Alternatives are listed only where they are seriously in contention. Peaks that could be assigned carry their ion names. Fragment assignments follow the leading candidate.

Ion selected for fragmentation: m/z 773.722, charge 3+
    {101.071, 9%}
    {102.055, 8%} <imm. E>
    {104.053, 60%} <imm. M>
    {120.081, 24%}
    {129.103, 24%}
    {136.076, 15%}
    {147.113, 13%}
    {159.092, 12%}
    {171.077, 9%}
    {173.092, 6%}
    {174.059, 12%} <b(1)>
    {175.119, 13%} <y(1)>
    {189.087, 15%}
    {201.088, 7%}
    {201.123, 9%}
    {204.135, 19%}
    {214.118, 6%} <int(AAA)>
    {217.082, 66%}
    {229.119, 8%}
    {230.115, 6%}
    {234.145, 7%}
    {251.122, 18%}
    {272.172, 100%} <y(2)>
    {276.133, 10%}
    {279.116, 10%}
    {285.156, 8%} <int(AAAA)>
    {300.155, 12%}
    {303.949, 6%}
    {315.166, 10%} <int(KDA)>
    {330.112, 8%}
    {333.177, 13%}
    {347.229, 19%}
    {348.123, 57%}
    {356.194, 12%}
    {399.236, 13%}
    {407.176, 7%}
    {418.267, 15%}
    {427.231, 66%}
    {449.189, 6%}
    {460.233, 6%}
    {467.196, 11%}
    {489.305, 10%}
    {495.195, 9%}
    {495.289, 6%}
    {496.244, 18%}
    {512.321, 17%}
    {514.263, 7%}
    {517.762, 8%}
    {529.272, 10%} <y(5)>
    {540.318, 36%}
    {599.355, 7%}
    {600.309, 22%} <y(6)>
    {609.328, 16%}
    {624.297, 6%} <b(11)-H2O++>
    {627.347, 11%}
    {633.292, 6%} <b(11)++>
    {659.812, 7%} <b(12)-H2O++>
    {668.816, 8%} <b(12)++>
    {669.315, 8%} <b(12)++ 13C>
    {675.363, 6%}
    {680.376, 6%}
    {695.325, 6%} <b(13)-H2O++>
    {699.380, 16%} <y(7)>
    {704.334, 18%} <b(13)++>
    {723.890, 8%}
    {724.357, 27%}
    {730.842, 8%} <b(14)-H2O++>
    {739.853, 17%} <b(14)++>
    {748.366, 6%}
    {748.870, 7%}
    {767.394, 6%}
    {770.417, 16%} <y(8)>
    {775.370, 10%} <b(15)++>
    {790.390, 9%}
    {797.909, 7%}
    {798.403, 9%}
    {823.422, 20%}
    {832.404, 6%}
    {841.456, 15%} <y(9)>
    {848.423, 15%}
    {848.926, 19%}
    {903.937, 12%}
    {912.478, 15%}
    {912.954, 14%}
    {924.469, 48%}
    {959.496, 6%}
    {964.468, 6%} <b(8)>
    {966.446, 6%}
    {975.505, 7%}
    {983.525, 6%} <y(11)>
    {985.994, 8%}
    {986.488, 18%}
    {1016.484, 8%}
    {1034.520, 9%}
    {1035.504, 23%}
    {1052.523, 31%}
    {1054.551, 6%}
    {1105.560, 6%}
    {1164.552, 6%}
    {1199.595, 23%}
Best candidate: (+42.01)-MEPLHKDAETAAAAAAVAAADPR
Probability: 0.99
Modified residues: acetylation on the N-terminus
Share of listed intensity explained: 27%
Cleavages seen: 12 of 22
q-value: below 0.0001
From protein: Protein stum homolog (Stum, Q0VBF8)
Location: 1-23
Taxon: Mus musculus
Order not shown by the fragments: E2-A8, E9-A11, A19-D21
Further peaks fit a co-eluting peptide: TDMFQTVDLYEGK (2+, m/z 773.86): 147.11: y(1); 204.14: y(2); 217.08: b(2); 333.18: y(3); 348.12: b(3); 495.20: b(4); 496.24: y(4); 609.33: y(5); 724.36: y(6); 823.42: y(7); 924.47: y(8); 1052.52: y(9); 1199.60: y(10)

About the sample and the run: The material is from Mus musculus. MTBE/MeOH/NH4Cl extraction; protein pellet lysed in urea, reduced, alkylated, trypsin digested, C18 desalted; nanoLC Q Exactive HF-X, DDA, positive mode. Protein digestion was performed with trypsin. For these measurements the instrument was Q Exactive HF-X and fragmentation was done by HCD.